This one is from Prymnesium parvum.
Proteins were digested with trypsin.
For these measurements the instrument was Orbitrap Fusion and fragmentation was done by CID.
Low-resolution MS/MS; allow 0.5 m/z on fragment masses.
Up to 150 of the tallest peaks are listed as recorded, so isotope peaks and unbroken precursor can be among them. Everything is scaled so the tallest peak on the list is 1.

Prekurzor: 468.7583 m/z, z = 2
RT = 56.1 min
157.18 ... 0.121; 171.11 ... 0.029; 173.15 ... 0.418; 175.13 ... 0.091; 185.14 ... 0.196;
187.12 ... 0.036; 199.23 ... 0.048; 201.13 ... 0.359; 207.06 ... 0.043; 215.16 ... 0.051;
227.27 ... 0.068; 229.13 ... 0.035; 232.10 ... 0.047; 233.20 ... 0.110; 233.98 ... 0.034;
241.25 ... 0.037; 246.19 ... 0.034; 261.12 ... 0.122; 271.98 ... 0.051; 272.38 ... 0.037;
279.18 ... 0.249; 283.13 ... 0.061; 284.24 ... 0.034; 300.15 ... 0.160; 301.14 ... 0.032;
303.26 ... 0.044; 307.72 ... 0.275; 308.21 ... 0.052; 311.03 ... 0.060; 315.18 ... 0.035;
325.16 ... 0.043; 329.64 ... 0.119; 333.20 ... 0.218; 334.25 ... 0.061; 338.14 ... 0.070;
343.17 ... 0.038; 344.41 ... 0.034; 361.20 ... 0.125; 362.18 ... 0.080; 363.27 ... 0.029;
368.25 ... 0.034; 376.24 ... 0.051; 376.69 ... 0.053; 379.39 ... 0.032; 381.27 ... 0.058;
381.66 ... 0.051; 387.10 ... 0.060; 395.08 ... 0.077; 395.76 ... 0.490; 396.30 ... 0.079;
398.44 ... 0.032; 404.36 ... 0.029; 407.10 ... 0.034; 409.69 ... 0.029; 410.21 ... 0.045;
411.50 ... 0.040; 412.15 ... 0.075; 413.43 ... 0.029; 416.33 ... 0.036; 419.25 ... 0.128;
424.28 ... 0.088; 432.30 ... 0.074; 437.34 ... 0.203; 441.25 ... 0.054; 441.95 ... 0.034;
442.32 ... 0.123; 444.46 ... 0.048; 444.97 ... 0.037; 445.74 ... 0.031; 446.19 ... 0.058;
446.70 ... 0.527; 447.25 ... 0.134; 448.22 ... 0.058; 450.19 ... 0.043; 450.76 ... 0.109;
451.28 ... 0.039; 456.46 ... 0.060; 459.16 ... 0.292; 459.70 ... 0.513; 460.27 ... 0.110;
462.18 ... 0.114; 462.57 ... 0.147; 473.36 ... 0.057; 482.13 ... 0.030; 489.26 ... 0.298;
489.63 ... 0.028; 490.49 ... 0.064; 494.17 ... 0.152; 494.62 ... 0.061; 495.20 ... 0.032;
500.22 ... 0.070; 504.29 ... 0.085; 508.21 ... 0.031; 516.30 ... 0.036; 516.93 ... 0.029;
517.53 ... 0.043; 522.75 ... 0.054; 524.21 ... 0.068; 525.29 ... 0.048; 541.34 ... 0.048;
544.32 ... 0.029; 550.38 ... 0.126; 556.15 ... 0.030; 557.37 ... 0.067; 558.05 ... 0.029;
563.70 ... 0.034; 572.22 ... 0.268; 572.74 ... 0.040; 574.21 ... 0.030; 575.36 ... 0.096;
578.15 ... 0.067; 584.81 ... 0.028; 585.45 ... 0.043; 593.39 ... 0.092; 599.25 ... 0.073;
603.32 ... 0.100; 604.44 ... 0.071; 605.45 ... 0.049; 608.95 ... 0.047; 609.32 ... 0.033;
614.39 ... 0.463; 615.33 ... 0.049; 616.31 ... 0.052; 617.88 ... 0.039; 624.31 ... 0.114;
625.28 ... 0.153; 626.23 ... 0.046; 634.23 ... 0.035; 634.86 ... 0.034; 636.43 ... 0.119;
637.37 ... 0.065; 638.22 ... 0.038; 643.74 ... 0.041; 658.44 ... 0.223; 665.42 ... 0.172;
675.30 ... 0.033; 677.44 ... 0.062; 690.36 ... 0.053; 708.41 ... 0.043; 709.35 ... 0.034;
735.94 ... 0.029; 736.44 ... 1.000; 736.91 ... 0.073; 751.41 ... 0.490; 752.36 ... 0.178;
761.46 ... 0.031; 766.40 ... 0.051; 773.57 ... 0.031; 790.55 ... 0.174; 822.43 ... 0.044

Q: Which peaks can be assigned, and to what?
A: 175.13 -> y1 +R, 338.14 -> y2 +Y, 437.34 -> y3 +V, 550.38 -> y4 +I, 665.42 -> y5 +D, 333.20 -> y5²⁺, 736.44 -> y6 +A, 201.13 -> b2 +TV, 500.22 -> b5 +ADI, 157.18 -> y1-H2O, 419.25 -> y3-H2O, 173.15 -> a2, 459.70 -> precursor-H2O²⁺

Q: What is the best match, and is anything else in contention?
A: TVADIVYR (prob. 99%)